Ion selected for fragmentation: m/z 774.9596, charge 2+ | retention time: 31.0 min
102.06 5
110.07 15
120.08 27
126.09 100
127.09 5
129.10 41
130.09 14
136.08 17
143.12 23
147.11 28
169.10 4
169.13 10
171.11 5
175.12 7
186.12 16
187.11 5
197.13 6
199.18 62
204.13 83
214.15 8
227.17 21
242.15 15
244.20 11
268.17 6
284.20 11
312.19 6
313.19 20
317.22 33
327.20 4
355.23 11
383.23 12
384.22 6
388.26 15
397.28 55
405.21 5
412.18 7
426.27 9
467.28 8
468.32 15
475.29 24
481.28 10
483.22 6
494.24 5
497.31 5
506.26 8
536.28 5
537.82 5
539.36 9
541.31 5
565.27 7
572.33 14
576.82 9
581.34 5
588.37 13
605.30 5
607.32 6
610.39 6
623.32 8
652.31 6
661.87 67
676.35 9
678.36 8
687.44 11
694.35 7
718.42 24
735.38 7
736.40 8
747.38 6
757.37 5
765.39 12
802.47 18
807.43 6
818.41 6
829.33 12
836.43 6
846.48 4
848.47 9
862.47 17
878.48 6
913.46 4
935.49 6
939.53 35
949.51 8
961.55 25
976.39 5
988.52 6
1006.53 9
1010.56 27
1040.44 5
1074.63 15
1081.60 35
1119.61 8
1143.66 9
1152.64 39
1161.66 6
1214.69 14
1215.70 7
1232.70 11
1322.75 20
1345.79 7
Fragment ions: 147.11 = y(1) | 204.13 = y(2) | 317.22 = y(3) | 388.26 = y(4) | 475.29 = y(5) | 588.37 = y(6) | 687.44 = y(7) | 802.47 = y(8) | 939.53 = y(9) | 1010.56 = y(10) | 1081.60 = y(11) | 541.31 = y(11) 2+ | 1152.64 = y(12) | 576.82 = y(12) 2+ | 1322.75 = y(13) | 661.87 = y(13) 2+ | 718.42 = y(14) 2+ | 227.17 = b(2) | 397.28 = b(3) | 468.32 = b(4) | 539.36 = b(5) | 610.39 = b(6) | 862.47 = b(8) | 961.55 = b(9) | 481.28 = b(9) 2+ | 1074.63 = b(10) | 537.82 = b(10) 2+ | 1161.66 = b(11) | 1232.70 = b(12) | 1345.79 = b(13) | 129.10 = y(1)-H2O | 130.09 = y(1)-NH3 | 186.12 = y(2)-H2O | 187.11 = y(2)-NH3 | 1143.66 = b(11)-H2O | 572.33 = b(11)-H2O 2+ | 1214.69 = b(12)-H2O | 199.18 = a(2) | 171.11 = internal LG | 214.15 = internal K[Acetyl]A-CO | 242.15 = internal K[Acetyl]A | 284.20 = internal IK[Acetyl] | 313.19 = internal K[Acetyl]AA | 355.23 = internal IK[Acetyl]A | 384.22 = internal K[Acetyl]AAA | 426.27 = internal IK[Acetyl]AA | 110.07 = imm. H | 126.09 = imm. K(ac)-NH3 | 143.12 = imm. K(ac)
ID: IIK[Acetyl]AAAHDVLSALGK
How sure: 99%
Error: +0.7 ppm
Matched intensity: 74%
Organism: Streptomyces coelicolor

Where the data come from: Source species: Streptomyces coelicolor. The study maps lysine acetylation and succinylation in Streptomyces coelicolor and tests how deleting the sirtuin-type deacylases CobB1 and CobB2 changes them. Wild type was profiled for the acetylome, and wild type, ∆SccobB1 and ∆SccobB2 were quantified in three biological replicates after antibody enrichment of acetylated or succinylated peptides. Mycelium from TSB with 50 mM glucose was lysed in urea buffer with deacetylase inhibitors, TCA-precipitated and trypsin-digested. Acetyl- or succinyl-lysine peptides were enriched with antibody beads and run by nanoLC-MS/MS, data-dependent top 20, on a Q Exactive Orbitrap. The proteins were cleaved with trypsin. Instrument: Q Exactive HF-X, HCD.